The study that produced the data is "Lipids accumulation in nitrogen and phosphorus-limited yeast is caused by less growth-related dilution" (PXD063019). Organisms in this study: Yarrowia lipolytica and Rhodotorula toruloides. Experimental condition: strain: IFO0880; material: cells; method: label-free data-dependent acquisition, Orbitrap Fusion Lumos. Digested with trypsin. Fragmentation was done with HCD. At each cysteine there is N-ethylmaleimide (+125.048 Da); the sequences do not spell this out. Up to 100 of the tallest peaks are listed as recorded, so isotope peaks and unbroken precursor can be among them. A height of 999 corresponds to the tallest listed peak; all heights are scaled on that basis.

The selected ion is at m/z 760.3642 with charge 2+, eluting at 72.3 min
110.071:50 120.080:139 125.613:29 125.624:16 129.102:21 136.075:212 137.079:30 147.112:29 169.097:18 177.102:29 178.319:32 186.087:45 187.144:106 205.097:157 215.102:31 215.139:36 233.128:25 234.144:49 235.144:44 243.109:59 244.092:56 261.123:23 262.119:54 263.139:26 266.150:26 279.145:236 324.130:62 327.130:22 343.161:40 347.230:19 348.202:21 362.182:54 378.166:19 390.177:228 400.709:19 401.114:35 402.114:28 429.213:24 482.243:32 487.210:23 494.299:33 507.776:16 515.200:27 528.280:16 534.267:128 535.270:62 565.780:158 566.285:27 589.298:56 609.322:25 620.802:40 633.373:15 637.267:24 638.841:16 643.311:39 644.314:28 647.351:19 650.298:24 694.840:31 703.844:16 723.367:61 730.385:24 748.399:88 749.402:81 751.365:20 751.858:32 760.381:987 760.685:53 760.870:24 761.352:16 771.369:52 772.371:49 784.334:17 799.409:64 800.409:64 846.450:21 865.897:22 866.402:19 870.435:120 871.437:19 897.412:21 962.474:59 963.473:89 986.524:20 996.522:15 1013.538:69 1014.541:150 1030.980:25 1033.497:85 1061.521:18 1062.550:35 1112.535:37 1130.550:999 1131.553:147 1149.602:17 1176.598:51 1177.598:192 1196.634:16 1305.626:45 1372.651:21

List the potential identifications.
* FGGQPYFNDFLSK, 0.99

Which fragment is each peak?
147.112 = y1 +K, 234.144 = y2 +S, 347.230 = y3 +L, 494.299 = y4 +F, 609.322 = y5 +D, 723.367 = y6 +N, 870.435 = y7 +F, 1033.497 = y8 +Y, 1130.550 = y9 +P, 565.780 = y9++, 1372.651 = y12 +GGQ, 205.097 = b2 +FG, 262.119 = b3 +G, 390.177 = b4 +Q, 650.298 = b6 +PY, 129.102 = y1-H2O, 1112.535 = y9-H2O, 620.802 = y10-H2O++, 177.102 = a2, 362.182 = a4, 751.365 = prec-H2O++, 186.087 = internal GQ, 233.128 = internal PY-CO, 243.109 = internal GGQ, 261.123 = internal PY, 784.334 = internal PYFNDF, 120.080 = imm. F, 136.075 = imm. Y, 137.079 = imm. Y iso1, 566.285 = y9++ iso1, 871.437 = y7 iso1, 1131.553 = y9 iso1

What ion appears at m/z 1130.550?
Peak m/z 1130.550 -> y9: the last 9 residues (PYFNDFLSK), charge 1+.

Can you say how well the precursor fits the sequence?
With a calculated m/z of 760.3644, the error comes to -0.3 ppm.

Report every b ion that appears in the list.
b2, b3, b4 and b6.

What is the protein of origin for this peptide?
Putative GGC1-protein of the mitochondrial carrier family (AAT19DRAFT_13757, A0A061BIG1, Rhodotorula toruloides), residues 89 to 101; number of other genes with the same peptide: 2.